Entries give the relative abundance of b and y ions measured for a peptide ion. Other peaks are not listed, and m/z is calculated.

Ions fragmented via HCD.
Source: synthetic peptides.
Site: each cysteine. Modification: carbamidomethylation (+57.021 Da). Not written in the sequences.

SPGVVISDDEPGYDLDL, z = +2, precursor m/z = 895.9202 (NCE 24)
	132.102 80 y1
	247.129 320 y2
	341.182 110 b4
	360.213 90 y3
	440.250 230 b5
	475.240 70 y4
	553.334 330 b6
	792.377 719 y7
	870.420 110 b9
	999.463 999 b10
	1096.516 40 b11
	1153.537 210 b12
	1316.600 240 b13
	1431.627 390 b14
	1544.712 60 b15

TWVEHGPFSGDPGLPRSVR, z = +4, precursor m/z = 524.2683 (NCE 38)
	175.119 50 y1
	288.134 50 b2
	392.743 10 y7^2+
	441.269 999 y8^2+
	526.943 20 y15^3+
	527.294 30 y10^2+
	570.810 40 y11^2+
	644.344 20 y12^2+
	692.870 60 y13^2+
	721.381 90 y14^2+
	881.532 40 y8

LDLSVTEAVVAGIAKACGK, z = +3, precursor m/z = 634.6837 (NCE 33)
	147.113 110 y1
	204.134 80 y2
	229.118 829 b2
	342.202 160 b3
	364.165 150 y3
	374.213 30 y7^2+
	429.234 110 b4
	435.202 220 y4
	438.242 40 y9^2+
	487.776 90 y10^2+
	537.310 120 y11^2+
	563.297 200 y5
	572.829 200 y12^2+
	629.350 90 b6
	634.334 689 y6
	637.350 300 y13^2+
	687.874 599 y14^2+
	737.408 250 y15^2+
	747.418 320 y7
	780.924 430 y16^2+
	804.440 799 y8
	829.430 340 b8
	837.466 230 y17^2+
	875.477 999 y9
	894.980 150 y18^2+
	974.545 809 y10
	1073.614 280 y11
	1144.651 170 y12
	1273.693 140 y13
	1374.741 80 y14

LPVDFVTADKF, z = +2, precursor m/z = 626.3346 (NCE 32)
	166.086 180 y1
	211.144 460 b2
	294.181 310 y2
	310.213 80 b3
	409.208 190 y3
	425.239 160 b4
	480.245 220 y4
	543.795 20 b10^2+
	569.793 999 y10^2+
	572.308 110 b5
	581.293 480 y5
	671.376 110 b6
	680.361 270 y6
	772.424 30 b7
	827.430 330 y7
	843.461 50 b8
	942.457 939 y8
	958.488 130 b9
	1041.525 629 y9
	1086.583 20 b10
	1138.578 370 y10

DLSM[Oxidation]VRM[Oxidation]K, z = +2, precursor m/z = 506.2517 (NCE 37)
	147.113 387 y1
	229.118 999 b2
	294.148 97 y2
	316.150 258 b3
	348.680 97 y5^2+
	392.196 516 y6^2+
	448.738 161 y7^2+
	450.249 322 y3
	463.186 32 b4
	549.318 483 y4
	696.353 226 y5
	718.355 97 b6
	783.385 806 y6

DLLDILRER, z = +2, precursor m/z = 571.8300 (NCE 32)
	175.119 280 y1
	229.118 280 b2
	287.177 10 y4^2+
	304.162 50 y2
	342.202 60 b3
	343.719 739 y5^2+
	401.233 70 y6^2+
	457.229 100 b4
	457.775 150 y7^2+
	460.263 30 y3
	514.317 999 y8^2+
	570.313 30 b5
	573.347 50 y4
	686.431 40 y5
	801.458 90 y6
	839.499 40 b7
	914.542 40 y7
	968.541 130 b8

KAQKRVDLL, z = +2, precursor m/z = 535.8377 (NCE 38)
	132.102 100 y1
	200.139 60 b2
	245.186 60 y2
	328.198 30 b3
	413.748 400 b7^2+
	456.293 170 b4
	470.290 110 b8^2+
	471.790 50 y8^2+
	612.394 50 b5
	615.382 120 y5
	743.477 250 y6
	826.489 130 b7
	871.536 559 y7
	942.573 999 y8

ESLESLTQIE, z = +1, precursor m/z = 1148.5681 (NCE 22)
	261.145 20 y2
	330.166 30 b3
	389.203 50 y3
	459.209 40 b4
	490.251 190 y4
	546.241 40 b5
	603.335 70 y5
	659.325 230 b6
	690.367 120 y6
	760.372 240 b7
	819.409 50 y7
	888.431 589 b8
	932.494 30 y8
	1001.515 999 b9

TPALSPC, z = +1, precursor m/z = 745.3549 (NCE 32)
	179.048 120 y1
	199.108 120 b2
	270.145 360 b3
	276.101 999 y2
	363.133 310 y3
	383.229 190 b4
	470.261 290 b5
	476.217 10 y4
	644.307 20 y6

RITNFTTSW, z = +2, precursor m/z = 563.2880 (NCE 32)
	205.097 999 y1
	270.192 30 b2
	292.129 869 y2
	316.679 20 b5^2+
	367.203 50 b6^2+
	371.240 50 b3
	393.177 40 y3
	485.283 440 b4
	494.225 20 y4
	632.352 420 b5
	733.399 400 b6
	834.447 509 b7
	921.479 579 b8

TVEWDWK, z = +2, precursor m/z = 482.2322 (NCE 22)
	147.113 20 y1
	201.123 490 b2
	330.166 60 b3
	333.192 140 y2
	382.174 10 y5^2+
	431.708 30 y6^2+
	448.219 30 y3
	631.272 30 b5
	634.298 140 y4
	763.341 999 y5
	862.409 40 y6

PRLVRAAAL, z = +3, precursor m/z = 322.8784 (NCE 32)
	132.102 609 y1
	203.139 60 y2
	254.161 150 b2
	311.711 999 b5^2+
	347.230 460 b6^2+
	367.245 70 b3
	382.748 939 b7^2+
	418.267 240 b8^2+
	466.314 80 b4
	693.452 100 b6
	764.489 220 b7